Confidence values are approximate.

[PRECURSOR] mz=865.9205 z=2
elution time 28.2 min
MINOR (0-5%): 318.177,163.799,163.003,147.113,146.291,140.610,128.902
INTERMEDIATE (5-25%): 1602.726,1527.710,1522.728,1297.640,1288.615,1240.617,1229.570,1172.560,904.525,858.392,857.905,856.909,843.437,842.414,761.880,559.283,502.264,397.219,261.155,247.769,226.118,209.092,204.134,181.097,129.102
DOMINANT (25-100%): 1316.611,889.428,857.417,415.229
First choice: [-17.0265]-QPPQGGGQRPWGSPGGGK, near certain
Theoretical neutral mass: 1729.8285 Da; Bond coverage: 11 of 17; Protein: Protein HflK (Pden_3670, A1B893); Species: Paracoccus denitrificans
Assigned peaks: y1+ (147.113), y2+ (204.134), y3+ (261.155), y4+ (318.177), y5+ (415.229), y6+ (502.264), y7+ (559.283), y9+ (842.414), y13+ (1240.617), y14+ (1297.640), y16++ (761.880), b2+ (209.092), b9+ (889.428), b11+ (1172.560), b12+ (1229.570), b13+ (1316.611), b16+ (1527.710), y1-H2O+ (129.102), a2+ (181.097), a13+ (1288.615), prec-H2O++ (856.909), int(PQ) (226.118)

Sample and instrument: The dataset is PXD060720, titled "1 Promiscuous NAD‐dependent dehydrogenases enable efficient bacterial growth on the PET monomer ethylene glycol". Source organism: Paracoccus denitrificans SD1. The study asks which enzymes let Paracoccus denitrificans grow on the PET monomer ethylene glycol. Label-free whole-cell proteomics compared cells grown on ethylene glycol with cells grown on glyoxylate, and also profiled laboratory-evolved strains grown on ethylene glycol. Sample details: material: cells. The digesting enzyme was trypsin. The instrument in this experiment was Orbitrap Exploris 480; ions were fragmented by HCD.